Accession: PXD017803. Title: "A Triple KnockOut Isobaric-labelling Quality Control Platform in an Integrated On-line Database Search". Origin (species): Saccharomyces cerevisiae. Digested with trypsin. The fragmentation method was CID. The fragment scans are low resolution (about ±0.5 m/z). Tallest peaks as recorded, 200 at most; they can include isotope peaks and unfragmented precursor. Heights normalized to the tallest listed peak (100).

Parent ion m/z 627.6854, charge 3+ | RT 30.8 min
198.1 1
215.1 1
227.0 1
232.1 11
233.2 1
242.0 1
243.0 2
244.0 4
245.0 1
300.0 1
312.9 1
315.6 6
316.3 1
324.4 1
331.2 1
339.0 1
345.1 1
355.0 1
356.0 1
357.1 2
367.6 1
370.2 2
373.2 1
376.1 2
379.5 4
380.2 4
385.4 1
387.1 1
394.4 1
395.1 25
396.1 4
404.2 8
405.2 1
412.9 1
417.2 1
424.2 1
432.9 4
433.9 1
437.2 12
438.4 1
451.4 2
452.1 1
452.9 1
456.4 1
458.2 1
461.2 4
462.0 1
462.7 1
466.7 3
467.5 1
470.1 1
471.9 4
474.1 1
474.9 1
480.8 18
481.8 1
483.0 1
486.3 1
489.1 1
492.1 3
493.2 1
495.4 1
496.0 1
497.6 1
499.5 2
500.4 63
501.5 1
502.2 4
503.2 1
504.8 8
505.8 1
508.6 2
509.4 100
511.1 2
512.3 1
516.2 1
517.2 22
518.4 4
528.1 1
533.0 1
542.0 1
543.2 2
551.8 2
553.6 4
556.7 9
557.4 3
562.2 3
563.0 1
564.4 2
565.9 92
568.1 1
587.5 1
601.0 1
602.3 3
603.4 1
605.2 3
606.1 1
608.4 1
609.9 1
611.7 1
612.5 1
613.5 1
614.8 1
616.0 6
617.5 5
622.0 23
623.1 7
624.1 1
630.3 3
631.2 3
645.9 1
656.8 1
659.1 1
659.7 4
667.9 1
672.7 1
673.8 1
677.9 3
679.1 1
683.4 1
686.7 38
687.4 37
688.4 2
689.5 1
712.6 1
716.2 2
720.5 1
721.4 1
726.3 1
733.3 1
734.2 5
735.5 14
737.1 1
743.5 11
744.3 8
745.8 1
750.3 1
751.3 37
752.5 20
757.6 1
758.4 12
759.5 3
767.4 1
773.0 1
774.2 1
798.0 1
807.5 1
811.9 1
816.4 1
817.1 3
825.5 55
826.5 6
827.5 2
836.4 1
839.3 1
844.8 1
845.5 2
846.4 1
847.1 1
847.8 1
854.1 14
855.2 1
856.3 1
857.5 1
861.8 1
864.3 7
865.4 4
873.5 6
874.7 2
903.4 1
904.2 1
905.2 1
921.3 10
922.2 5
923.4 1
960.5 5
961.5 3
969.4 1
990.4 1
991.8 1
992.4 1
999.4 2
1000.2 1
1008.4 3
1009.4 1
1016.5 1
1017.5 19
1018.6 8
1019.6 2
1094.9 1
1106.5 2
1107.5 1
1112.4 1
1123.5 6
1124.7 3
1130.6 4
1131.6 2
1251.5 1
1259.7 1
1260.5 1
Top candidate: [+304.2054]-VLIQDSGLELNYGR (confidence 0.99)
Theoretical neutral mass: 1880.0310 Da; Mass error: +1.8 ppm; Bonds covered: 11 of 13; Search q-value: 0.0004; Protein match: ABC transporter ATP-binding protein ARB1 (ARB1, P40024); Species: Saccharomyces cerevisiae; Order not shown by the fragments: I3-Q4, E9-L10
Peaks accounted for: 232.1 y2, 395.1 y3, 396.1 y3 isotope, 404.2 b1, 405.2 b1 isotope, 432.9 y7++, 437.2 b5++, 461.2 y8++, 480.8 b6++, 492.1 y4-NH3, 493.2 y4-NH3 isotope, 500.4 b7-H2O++, 504.8 y9++, 509.4 b7++, 517.2 b2, 518.4 b2 isotope, 556.7 b8-H2O++, 562.2 y10++, 565.9 b8++, 602.3 a3, 605.2 y5-NH3, 606.1 y5-NH3 isotope, 686.7 b10++, 734.2 y6-NH3, 751.3 y6, 752.5 y6 isotope, 758.4 b4, 759.5 b4 isotope, 825.5 b12++, 854.1 b13++, 864.3 y7, 865.4 y7 isotope, 873.5 b5, 921.3 y8, 922.2 y8 isotope, 960.5 b6, 961.5 b6 isotope, 1008.4 y9, 1009.4 y9 isotope, 1017.5 b7, 1018.6 b7 isotope, 1123.5 y10, 1124.7 y10 isotope, 1130.6 b8, 1131.6 b8 isotope